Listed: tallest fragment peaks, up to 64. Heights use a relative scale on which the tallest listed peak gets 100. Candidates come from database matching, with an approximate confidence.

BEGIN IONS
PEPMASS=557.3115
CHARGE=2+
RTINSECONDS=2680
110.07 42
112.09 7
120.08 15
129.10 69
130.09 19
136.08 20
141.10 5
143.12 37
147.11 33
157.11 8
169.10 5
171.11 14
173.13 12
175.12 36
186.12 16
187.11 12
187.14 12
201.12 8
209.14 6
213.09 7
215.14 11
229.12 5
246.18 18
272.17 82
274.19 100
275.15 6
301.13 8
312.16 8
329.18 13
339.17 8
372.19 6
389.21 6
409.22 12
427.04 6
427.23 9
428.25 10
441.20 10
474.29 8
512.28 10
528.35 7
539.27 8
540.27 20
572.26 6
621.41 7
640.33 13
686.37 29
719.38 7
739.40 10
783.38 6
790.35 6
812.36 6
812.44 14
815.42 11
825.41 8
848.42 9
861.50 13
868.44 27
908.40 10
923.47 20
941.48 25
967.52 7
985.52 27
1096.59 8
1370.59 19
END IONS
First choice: KGIEPDVEVK - secure, 99%
Formula: C49H84N12O17
Calculated monoisotopic mass: 1112.6077 Da
Error: +0.6 ppm
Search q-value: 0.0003
Measured neutral mass: 1112.608 Da
Order not shown by the fragments: P5-D6
Peak annotations: 147.11: y1, 246.18: y2, 474.29: y4, 686.37: y6, 815.42: y7, 985.52: y9, 186.12: b2, 428.25: b4, 640.33: b6, 739.40: b7, 868.44: b8, 967.52: b9, 129.10: y1-H2O, 130.09: y1-NH3, 169.10: b2-NH3, 312.16: b6-NH3 2+, 441.20: internal EPDV, 540.27: internal PDVEV

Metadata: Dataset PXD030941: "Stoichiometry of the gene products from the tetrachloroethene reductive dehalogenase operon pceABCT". Digestion of the proteins employed trypsin. Mass spectrometer used: Orbitrap Exploris 480.